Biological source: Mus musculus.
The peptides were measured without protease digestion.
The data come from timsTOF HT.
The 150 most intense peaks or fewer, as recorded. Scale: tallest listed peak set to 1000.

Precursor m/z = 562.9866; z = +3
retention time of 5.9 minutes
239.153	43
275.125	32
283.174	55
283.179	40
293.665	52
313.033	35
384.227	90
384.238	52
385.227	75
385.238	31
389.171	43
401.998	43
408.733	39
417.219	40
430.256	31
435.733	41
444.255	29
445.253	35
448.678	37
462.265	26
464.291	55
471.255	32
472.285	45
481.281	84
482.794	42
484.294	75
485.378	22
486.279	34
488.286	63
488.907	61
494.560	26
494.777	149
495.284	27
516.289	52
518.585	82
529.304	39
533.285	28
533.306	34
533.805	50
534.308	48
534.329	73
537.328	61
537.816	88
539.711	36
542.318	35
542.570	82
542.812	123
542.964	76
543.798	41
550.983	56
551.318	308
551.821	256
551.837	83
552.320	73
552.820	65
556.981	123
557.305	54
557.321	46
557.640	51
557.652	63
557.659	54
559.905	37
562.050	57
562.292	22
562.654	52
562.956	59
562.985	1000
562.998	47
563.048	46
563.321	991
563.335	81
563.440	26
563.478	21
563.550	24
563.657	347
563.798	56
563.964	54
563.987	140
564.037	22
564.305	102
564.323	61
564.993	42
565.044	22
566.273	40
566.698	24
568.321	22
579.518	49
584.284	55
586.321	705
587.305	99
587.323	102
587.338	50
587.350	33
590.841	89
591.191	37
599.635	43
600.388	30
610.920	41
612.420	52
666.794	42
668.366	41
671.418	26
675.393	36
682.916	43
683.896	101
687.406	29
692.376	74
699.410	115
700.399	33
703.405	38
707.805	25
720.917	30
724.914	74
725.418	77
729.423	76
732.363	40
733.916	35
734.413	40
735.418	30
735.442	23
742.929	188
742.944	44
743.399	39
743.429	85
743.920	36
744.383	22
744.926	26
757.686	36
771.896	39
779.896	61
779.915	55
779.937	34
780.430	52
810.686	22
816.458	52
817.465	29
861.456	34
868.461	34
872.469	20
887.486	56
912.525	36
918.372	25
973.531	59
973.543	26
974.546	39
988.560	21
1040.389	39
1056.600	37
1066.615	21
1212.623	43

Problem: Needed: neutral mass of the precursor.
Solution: Computed: 1685.938 Da. Method: (m/z − 1.00728) × 3.

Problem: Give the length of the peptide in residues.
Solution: 17 residues.

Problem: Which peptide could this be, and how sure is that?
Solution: KGASKKSEATIPGKTPS - 0.99

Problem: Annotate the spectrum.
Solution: b3-H2O = 239.15 | internal-PGK = 283.18 | y6 2+ = 293.67 | internal-PGKT = 384.23 | internal-SEAT = 389.17 | b8 2+ = 408.73 | b9-NH3 2+ = 435.73 | b9 2+ = 444.26 | y5-H2O = 471.26 | b5 = 472.29 | internal-PGKTP = 481.28 | b10 2+ = 494.78 | b11-H2O 2+ = 542.32 | b11-NH3 2+ = 542.81 | b11 2+ = 551.32 | b11 2+ isotope = 551.82 | b11 2+ 2nd isotope = 552.32 | b11 2+ 3rd isotope = 552.82 | p-H2O 3+ = 556.98 | p-NH3 3+ = 557.31 | p-H2O 3+ isotope = 557.32 | p-NH3 3+ isotope = 557.64 | p-H2O 3+ 2nd isotope = 557.65 | p-H2O 3+ 2nd isotope = 557.66 | p 3+ = 562.99 | p 3+ isotope = 563.32 | y6-H2O = 568.32 | y6 = 586.32 | y6 isotope = 587.32 | b12-H2O 2+ = 590.84 | b6 = 600.39 | b14-NH3 2+ = 683.90 | b7 = 687.41 | y7 = 699.41 | b15-H2O 2+ = 733.92 | b15-NH3 2+ = 734.41 | b15 2+ = 742.93 | b15 2+ isotope = 743.43 | y16 2+ = 779.92 | b8 = 816.46 | b8 isotope = 817.47 | b9 = 887.49 | b10 = 988.56